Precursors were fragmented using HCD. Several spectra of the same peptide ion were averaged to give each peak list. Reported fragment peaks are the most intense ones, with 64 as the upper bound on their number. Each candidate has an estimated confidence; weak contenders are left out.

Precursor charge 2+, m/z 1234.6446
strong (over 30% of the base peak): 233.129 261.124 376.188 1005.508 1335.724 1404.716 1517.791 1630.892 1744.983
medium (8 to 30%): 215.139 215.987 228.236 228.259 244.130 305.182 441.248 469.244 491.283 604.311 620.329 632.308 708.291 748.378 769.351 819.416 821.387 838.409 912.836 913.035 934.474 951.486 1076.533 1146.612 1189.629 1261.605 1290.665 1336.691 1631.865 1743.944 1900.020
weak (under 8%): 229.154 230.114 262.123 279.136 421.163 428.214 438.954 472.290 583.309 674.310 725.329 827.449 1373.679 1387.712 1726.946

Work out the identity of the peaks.
305.182: y3+ +SAK, 491.283: y5+ +SV, 620.329: y6+ +E, 748.378: y7+ +Q, 819.416: y8+ +A, 1005.508: y9+ +W, 1076.533: y10+ +A, 1189.629: y11+ +L, 1290.665: y12+ +T, 1404.716: y13+ +N, 1517.791: y14+ +I, 1630.892: y15+ +L, 1743.944: y16+ +L, 1900.020: y18+ +GV, 725.329: b7+, 838.409: b8+ +L, 951.486: b9+ +L, 1387.712: y13-NH3+, 1726.946: y16-NH3+, 913.035: y17-H2O++, 708.291: b7-NH3+, 821.387: b8-NH3+, 934.474: b9-NH3+, 1631.865: b15-H2O+, 215.139: internal TL, 244.130: internal SGV, 262.123: internal FN

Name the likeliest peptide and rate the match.
GYFNSGVLLINTLAWAQESVSAK
P(correct): 99%
Alternative assignments: none

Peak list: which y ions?
y3, y5, y6, y7, y8, y9, y10, y11, y12, y13, y14, y15, y16 and y18.

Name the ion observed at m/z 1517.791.
Ion y14+ is the peak at m/z 1517.791: the last 14 residues (INTLAWAQESVSAK), charge 1+.

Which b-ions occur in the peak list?
b7, b8 and b9.